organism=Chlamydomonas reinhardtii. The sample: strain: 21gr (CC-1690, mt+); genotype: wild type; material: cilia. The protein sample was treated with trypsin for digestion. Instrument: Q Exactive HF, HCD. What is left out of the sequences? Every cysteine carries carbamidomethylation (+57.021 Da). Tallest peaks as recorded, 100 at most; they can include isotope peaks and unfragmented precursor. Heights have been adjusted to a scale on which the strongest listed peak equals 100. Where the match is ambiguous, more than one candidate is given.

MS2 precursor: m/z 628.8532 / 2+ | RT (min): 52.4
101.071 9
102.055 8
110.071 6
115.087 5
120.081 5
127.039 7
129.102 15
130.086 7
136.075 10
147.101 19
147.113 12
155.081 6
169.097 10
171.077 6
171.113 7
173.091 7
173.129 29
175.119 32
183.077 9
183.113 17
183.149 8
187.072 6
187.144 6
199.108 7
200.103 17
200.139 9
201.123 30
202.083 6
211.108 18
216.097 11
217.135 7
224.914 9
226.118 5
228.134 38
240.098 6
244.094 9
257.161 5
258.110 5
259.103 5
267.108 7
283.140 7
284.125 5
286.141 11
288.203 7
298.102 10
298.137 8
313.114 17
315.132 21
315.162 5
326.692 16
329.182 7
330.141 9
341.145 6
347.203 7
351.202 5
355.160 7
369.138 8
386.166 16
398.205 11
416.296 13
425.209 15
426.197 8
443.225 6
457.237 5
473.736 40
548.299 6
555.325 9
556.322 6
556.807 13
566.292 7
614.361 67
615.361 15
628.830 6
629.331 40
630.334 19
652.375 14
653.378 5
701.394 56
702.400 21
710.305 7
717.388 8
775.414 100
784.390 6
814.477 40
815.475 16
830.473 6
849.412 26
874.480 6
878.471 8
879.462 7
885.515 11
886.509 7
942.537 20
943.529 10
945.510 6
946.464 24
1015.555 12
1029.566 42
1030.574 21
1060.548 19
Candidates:
#1 LNSGALSPGITAR (99%)
Precursor mass error: +2.7 ppm; Bond coverage: 8 of 12; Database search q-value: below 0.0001; Species: Chlamydomonas reinhardtii; Observed mass: 1255.692 Da; Stretches of unproven order: L1-N2, P8-I10, T11-A12
Marked peaks: 175.119 (y1 +R) | 347.203 (y3 +TA) | 614.361 (y6 +PGI) | 701.394 (y7 +S) | 351.202 (y7^2) | 814.477 (y8 +L) | 885.515 (y9 +A) | 942.537 (y10 +G) | 1029.566 (y11 +S) | 228.134 (b2 +LN) | 315.162 (b3 +S) | 443.225 (b5 +GA) | 211.108 (b2-NH3) | 298.137 (b3-NH3) | 355.160 (b4-NH3) | 425.209 (b5-H2O) | 426.197 (b5-NH3) | 200.139 (a2) | 216.097 (internal-SGA) | 259.103 (internal-NSG) | 329.182 (internal-SGAL) | 330.141 (internal-NSGA) | 615.361 (y6 iso1) | 702.400 (y7 iso1) | 815.475 (y8 iso1) | 1030.574 (y11 iso1)